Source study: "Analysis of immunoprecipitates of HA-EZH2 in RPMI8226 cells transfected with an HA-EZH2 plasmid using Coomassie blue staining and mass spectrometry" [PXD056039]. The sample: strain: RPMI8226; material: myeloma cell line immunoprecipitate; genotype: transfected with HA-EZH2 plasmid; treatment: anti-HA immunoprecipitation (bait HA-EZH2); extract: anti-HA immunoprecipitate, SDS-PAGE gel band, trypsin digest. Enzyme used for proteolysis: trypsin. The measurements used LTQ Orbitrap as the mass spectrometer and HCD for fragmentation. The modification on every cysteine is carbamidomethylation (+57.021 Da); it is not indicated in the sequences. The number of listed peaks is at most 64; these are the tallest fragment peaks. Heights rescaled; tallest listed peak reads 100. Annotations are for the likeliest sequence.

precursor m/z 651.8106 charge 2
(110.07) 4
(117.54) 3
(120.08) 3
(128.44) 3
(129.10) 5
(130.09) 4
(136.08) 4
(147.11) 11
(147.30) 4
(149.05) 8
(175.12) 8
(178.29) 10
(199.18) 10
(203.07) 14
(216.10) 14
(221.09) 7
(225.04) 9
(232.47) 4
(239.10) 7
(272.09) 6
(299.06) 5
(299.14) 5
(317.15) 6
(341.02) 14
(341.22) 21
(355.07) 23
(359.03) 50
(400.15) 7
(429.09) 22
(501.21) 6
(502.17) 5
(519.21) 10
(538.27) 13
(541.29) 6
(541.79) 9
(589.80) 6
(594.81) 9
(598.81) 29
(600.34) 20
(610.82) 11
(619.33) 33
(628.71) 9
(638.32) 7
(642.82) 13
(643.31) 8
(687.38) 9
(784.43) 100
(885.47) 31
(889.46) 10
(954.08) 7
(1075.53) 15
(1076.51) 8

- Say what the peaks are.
  147.11 y1 | 600.34 y5 | 687.38 y6 | 784.43 y7 | 885.47 y8 | 203.07 b2 | 519.21 b5 | 129.10 y1-18 | 130.09 y1-17 | 272.09 b3-18 | 400.15 b4-18 | 501.21 b5-18 | 502.17 b5-17 | 642.82 p-18^2 | 643.31 p-17^2 | 299.14 internal-SPN | 317.15 internal-SQT | 638.32 internal-PSPNEI

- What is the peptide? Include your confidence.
  SDSQTPSPNEIK
How sure: high
Also possible: -

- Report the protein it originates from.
  Homeobox protein Hox-C10 (HOXC10, Q9NYD6), residues 204 to 215.

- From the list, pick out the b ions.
  b2 and b5.